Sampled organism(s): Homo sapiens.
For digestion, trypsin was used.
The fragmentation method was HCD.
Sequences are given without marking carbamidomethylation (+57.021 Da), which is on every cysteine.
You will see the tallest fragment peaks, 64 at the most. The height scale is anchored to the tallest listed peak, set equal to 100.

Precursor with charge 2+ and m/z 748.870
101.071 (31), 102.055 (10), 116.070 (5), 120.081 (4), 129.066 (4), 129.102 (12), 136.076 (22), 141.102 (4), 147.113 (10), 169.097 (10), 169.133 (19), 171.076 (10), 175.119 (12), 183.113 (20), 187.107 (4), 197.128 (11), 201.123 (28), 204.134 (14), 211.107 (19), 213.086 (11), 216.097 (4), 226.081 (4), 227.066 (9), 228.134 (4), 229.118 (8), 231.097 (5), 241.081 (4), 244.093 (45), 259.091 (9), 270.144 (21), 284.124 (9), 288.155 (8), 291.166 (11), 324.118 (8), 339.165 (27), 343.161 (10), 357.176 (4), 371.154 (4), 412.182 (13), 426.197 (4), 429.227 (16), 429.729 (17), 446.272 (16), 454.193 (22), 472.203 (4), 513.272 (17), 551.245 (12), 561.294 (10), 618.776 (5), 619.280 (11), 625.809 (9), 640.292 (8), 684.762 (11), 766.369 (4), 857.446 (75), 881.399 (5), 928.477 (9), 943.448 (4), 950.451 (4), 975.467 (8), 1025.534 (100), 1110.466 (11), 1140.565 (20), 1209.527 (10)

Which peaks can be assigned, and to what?
175.119 -> y1 +R | 446.272 -> y4 +TGL | 561.294 -> y5 +D | 857.446 -> y8 +PAQ | 429.227 -> y8(2+) | 928.477 -> y9 +A | 1025.534 -> y10 +P | 513.272 -> y10(2+) | 1140.565 -> y11 +D | 229.118 -> b2 +EV | 357.176 -> b3 +Q | 472.203 -> b4 +D | 640.292 -> b6 +PA | 1209.527 -> b12 | 625.809 -> y12-H2O(2+) | 211.107 -> b2-H2O | 339.165 -> b3-H2O | 454.193 -> b4-H2O | 551.245 -> b5-H2O | 102.055 -> a1 | 201.123 -> a2 | 141.102 -> internal-PA-CO | 169.097 -> internal-PA | 213.086 -> internal-DP | 216.097 -> internal-QD-CO | 228.134 -> internal-VQ | 244.093 -> internal-QD | 284.124 -> internal-DPA | 343.161 -> internal-VQD | 412.182 -> internal-QDPA | 101.071 -> imm(Q) | 429.729 -> y8(2+)+i

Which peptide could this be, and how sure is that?
EVQDPAPAQDTGLR
Reliability: 0.99
Other possibilities: nothing close

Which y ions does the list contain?
y1, y4, y5, y8, y9, y10 and y11.